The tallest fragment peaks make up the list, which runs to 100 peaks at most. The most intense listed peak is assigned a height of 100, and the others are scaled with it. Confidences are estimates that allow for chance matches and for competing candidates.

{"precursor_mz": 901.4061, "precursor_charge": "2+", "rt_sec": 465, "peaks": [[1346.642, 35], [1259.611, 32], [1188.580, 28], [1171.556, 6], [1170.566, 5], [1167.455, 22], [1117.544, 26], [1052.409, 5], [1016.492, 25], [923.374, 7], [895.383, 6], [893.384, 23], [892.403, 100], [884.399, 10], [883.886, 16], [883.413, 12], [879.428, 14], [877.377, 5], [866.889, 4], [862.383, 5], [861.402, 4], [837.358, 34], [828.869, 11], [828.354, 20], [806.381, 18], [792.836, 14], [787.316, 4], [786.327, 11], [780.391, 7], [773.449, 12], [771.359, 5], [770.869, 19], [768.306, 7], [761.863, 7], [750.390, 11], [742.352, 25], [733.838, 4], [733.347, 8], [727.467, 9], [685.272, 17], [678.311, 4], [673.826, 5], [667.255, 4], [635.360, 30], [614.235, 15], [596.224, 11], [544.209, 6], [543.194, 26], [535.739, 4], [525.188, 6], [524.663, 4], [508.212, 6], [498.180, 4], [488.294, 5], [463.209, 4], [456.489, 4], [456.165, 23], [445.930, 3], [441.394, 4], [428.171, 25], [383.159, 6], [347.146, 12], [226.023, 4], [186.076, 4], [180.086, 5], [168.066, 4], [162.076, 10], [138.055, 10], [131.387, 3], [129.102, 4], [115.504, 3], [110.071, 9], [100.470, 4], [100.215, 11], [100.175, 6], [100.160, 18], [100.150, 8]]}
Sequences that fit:
- CSAGHSAATHEDFNRAK: secure, 99%
Modified residues: none; Mass error: +0.8 ppm; Share of listed intensity explained: 67%; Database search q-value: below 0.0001; Protein's organism: Akkermansia muciniphila; Precursor neutral mass: 1800.798 Da; Order not fixed by the main ion series: C1-S2, N14-R15
What each peak is: 110.07 (imm H); 129.10 (y1-H2O); 428.17 (a5); 456.17 (b5); 488.29 (y4); 525.19 (b6-H2O); 543.19 (b6); 596.22 (b7-H2O); 614.24 (b7); 635.36 (y5); 667.26 (b8-H2O); 673.83 (y12 2+); 685.27 (b8); 733.35 (y13-H2O 2+); 733.84 (y13-NH3 2+); 742.35 (y13 2+); 750.39 (y6); 761.86 (y14-H2O 2+); 768.31 (b9-H2O); 770.87 (y14 2+); 786.33 (b9); 792.84 (b15 2+); 806.38 (y15 2+); 828.35 (b16 2+); 879.43 (y7); 892.40 (precursor-H2O 2+); 895.38 (a10); 923.37 (b10); 1016.49 (y8); 1052.41 (b11); 1117.54 (y9); 1167.46 (b12); 1170.57 (y10-H2O); 1171.56 (y10-NH3); 1188.58 (y10); 1259.61 (y11); 1346.64 (y12)

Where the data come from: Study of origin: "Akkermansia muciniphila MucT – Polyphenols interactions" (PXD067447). Sample origin: Akkermansia muciniphila ATCC BAA-835. Proteolysis: trypsin. Acquired on Orbitrap Exploris 480 with HCD.